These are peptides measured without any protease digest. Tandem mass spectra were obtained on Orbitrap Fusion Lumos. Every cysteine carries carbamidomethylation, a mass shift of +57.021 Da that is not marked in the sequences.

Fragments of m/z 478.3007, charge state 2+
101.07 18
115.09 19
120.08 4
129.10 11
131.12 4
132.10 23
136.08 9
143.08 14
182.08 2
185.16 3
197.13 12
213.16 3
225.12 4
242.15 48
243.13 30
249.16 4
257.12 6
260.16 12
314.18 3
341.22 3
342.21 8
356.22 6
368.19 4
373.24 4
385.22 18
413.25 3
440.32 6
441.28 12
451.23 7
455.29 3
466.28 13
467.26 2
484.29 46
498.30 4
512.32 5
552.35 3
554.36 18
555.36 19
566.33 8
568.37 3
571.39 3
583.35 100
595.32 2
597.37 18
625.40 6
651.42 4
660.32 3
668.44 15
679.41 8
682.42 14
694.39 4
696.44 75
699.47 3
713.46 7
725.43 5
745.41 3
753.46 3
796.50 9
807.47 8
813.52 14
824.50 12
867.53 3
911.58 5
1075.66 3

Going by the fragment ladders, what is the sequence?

The precursor at m/z 478.3007, charge 2+, has a neutral mass of 954.587 Da.

The y-ion series, read from the C-terminus, with a start of 19.018 (water plus a proton):
y1 132.10: +113.08 = L/I
y2 260.16: +128.06 = Q
y3 373.24: +113.08 = L/I
y? 699.47: +326.23 = a gap (residues unknown)
y? 813.52: +114.05 = N
Taking the last y ion from MH+ leaves 142.07 = a mass that would fit A + A

b ions, from the N-terminus, starting at a proton (1.007):
b2 143.08: +142.07 = a mass that would fit A + A
b3 257.12: +114.04 = N
b4 385.22: +128.10 = K
b5 484.29: +99.07 = V
b6 583.35: +99.06 = V
b7 696.44: +113.09 = L/I
b8 824.50: +128.06 = Q
What is left from the last b ion to MH+ less water: 113.08 = L/I

Putting the steps together: [142.07 Da]NKVVLQL. This is not a full sequence. L = Leu or Ile.

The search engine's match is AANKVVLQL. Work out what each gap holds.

142.07 = AA (calculated 142.074)
The whole peptide comes to 954.586 Da, against 954.587 measured.

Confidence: 99%
Peak annotations:
- 583.35: b6
- 696.44: b7
- 242.15: y2-H2O
- 484.29: b5
- 243.13: y2-NH3
- 132.10: y1
- 115.09: a2
- 555.36: a6
- 101.07: immonium Q
- 385.22: b4
- 668.44: a7
- 143.08: b2
- 813.52: y7
- 466.28: b5-H2O
- 824.50: b8
- 441.28: NKVV internal
- 260.16: y2
- 796.50: y7-NH3
- 342.21: NKV internal
- 679.41: b7-NH3
- 566.33: b6-NH3
- 807.47: b8-NH3
- 440.32: KVVL internal
- 356.22: y3-NH3
- 257.12: b3
- 373.24: y3
- 368.19: b4-NH3
- 213.16: VL internal
- 867.53: y8-NH3
- 699.47: y6
- 314.18: ANK internal
- 413.25: ANKV internal
- 185.16: VL-CO internal
- 341.22: VLQ internal
- 467.26: b5-NH3